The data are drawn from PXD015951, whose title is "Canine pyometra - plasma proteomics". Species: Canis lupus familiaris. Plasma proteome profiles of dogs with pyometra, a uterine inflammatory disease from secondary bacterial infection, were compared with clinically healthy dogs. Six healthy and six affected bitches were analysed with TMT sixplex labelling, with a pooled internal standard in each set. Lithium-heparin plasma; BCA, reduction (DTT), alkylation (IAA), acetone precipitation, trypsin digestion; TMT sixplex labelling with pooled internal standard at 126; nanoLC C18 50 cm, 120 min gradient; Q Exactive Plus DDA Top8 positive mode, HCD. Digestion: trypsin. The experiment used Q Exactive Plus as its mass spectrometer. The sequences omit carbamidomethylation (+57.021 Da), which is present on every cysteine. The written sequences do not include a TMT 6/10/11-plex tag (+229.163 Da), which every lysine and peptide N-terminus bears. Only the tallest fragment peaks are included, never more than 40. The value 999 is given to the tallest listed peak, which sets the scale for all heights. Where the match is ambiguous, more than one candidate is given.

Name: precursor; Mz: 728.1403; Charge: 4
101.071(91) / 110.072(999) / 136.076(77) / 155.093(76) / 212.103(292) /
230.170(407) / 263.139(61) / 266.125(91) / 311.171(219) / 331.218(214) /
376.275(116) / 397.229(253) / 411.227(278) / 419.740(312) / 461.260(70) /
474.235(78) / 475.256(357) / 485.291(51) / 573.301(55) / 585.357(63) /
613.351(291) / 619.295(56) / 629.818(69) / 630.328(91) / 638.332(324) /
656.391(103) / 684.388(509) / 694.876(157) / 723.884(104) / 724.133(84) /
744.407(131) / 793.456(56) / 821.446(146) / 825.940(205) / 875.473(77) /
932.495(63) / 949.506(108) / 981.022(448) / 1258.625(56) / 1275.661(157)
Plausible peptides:
* TPGQAHQPNVYVLPPSRDEMSK, very strong
Theoretical neutral mass: 2908.5271 Da
Matched intensity: 89%
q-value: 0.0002
Explained peaks:
110.072 → immonium H
684.388 → b(5)+
981.022 → y(15)++
230.170 → cleaved tag
475.256 → b(7)++
638.332 → y(9)++
212.103 → int. PN
613.351 → b(4)+
411.227 → b(6)++
311.171 → int. PNV
331.218 → b(1)+
825.940 → y(12)++
694.876 → y(10)++
1275.661 → y(9)+
821.446 → b(6)+
744.407 → y(11)++
376.275 → y(1)+
949.506 → b(7)+
723.884 → prec-NH3++++
656.391 → a(5)+
101.071 → immonium Q
266.125 → int. HQ
724.133 → prec-NH3++++ isotope
474.235 → int. PNVY
875.473 → y(13)++
136.076 → immonium Y
629.818 → y(9)-NH3++
932.495 → y(14)++
585.357 → a(4)+
263.139 → int. VY
1258.625 → y(9)-NH3+
619.295 → int. PGQAHQ
793.456 → a(6)+
573.301 → int. PNVYV
485.291 → b(3)+